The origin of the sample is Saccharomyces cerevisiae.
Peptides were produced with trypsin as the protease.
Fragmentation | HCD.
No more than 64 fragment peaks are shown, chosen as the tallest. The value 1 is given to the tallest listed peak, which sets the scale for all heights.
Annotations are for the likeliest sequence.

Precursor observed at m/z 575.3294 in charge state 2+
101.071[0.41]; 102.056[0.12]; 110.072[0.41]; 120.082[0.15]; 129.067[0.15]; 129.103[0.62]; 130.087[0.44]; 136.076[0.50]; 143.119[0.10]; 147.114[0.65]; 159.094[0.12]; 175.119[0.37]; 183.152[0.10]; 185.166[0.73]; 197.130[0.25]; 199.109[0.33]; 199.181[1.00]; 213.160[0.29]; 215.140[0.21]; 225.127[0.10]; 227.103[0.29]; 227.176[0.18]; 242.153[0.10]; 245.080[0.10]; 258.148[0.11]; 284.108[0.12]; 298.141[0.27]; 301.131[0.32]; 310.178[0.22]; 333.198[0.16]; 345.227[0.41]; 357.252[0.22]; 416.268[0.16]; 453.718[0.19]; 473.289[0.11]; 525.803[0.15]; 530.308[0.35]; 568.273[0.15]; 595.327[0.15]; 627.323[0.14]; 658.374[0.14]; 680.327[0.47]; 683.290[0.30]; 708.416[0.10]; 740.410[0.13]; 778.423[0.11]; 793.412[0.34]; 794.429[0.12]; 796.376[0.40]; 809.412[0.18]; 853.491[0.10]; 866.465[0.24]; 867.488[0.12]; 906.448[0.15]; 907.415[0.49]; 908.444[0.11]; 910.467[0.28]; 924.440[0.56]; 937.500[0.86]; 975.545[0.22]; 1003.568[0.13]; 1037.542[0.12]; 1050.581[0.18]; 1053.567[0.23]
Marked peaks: 147.114 [y1], 357.252 [y3], 866.465 [y8], 937.500 [y9], 1050.581 [y10], 213.160 [b2], 680.327 [b7], 793.412 [b8], 129.103 [y1-18], 130.087 [y1-17], 185.166 [a2], 242.153 [int(LAG)]
Proposed sequence: VLAGTTDIPLK, carrying a sodium ion in place of a proton (+21.982 Da) at an undetermined site
Match confidence: 90%
Protein match: Glycerol-3-phosphate dehydrogenase, mitochondrial (GUT2, P32191)
Taxon: Saccharomyces cerevisiae